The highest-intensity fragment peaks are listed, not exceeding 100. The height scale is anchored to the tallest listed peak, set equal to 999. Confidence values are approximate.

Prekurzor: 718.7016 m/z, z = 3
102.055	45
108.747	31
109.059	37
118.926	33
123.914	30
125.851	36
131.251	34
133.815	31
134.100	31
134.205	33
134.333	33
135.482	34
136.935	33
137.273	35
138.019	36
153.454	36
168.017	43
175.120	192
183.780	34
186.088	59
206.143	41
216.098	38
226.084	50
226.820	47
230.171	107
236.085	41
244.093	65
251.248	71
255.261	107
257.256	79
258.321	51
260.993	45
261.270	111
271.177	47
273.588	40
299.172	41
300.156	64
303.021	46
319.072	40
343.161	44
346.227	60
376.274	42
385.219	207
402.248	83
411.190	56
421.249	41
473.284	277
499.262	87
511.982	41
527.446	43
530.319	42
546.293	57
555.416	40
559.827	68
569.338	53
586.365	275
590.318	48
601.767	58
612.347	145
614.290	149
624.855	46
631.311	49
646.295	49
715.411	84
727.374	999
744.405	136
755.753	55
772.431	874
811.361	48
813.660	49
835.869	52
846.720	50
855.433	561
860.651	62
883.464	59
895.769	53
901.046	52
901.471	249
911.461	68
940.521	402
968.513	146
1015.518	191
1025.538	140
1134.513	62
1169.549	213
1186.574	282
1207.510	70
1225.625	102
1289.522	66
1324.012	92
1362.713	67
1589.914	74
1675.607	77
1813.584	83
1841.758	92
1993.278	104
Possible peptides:
- IDRLNDQLGNNEGELANLR (0.99)
Modified residues: none | Formula: C88H148N30O33 | Calculated mass: 2153.0825 Da | Precursor error: +0.2 ppm | Intensity explained: 61% | Backbone bonds with an ion: 14 of 18 | From protein: Uncharacterized protein (MGAL_10B077567, A0A8B6HIW0) | Protein's organism: Mytilus galloprovincialis | Precursor neutral mass: 2153.083 Da
Peak assignments: immonium E 102.055, y1 175.120, int(AN) 186.088, int(DQ-CO) 216.098, int(DQ) 244.093, y2-NH3 271.177, int(QLG) 299.172, int(GEL) 300.156, int(LND) 343.161, b3 385.219, y3 402.248, y4 473.284, y9-H2O(2+) 499.262, y5-NH3 569.338, y5 586.365, b5 612.347, y6 715.411, b6 727.374, y7 772.431, b7 855.433, y8-H2O 883.464, y8 901.471, a8 940.521, b8 968.513, y9 1015.518, b9 1025.538, y11-NH3 1169.549, y11 1186.574

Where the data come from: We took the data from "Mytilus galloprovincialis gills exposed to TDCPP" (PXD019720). The sample derives from Mytilus galloprovincialis. Digestion: trypsin. Acquisition was done on LTQ Orbitrap Elite.